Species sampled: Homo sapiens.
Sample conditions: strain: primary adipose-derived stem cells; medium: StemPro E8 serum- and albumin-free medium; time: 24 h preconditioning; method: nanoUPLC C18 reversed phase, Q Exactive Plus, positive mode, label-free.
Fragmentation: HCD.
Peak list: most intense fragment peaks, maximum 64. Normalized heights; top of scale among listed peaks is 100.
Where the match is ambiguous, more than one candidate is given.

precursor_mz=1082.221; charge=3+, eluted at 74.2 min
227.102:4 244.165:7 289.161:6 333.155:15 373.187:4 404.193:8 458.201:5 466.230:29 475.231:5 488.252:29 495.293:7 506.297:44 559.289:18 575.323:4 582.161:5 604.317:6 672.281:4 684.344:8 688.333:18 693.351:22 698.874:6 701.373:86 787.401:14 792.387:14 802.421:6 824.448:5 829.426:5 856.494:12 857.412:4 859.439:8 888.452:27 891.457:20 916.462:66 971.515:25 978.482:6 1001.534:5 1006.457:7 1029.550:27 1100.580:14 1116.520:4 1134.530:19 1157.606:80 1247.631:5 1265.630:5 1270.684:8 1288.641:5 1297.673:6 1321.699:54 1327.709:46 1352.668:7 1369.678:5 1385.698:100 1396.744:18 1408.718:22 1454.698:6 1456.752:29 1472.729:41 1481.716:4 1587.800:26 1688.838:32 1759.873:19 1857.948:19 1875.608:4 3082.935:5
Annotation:
* 289.161 = y2 +NR
* 604.317 = y5 +PAF
* 701.373 = y6 +P
* 802.421 = y7 +T
* 859.439 = y8 +G
* 916.462 = y9 +G
* 1029.550 = y10 +I
* 1100.580 = y11 +A
* 1157.606 = y12 +G
* 1327.709 = y14 +GI
* 1456.752 = y15 +E
* 1270.684 = b12
* 1369.678 = b28 2+
* 684.344 = y6-NH3
* 1472.729 = y29-NH3 2+
* 333.155 = FGQ internal
* 404.193 = FGQA internal
Interpretation: LGLTPPTTERFGQAATM(+15.99)EGIGAIGGTPPAFNR (65%); alternatively LGLTP(+15.99)PTTERFGQAATMEGIGAIGGTPPAFNR (15%); alternatively LGLTPP(+15.99)TTERFGQAATMEGIGAIGGTPPAFNR (15%)
The peaks do not settle the modification site.
Measured neutral mass: 3243.641 Da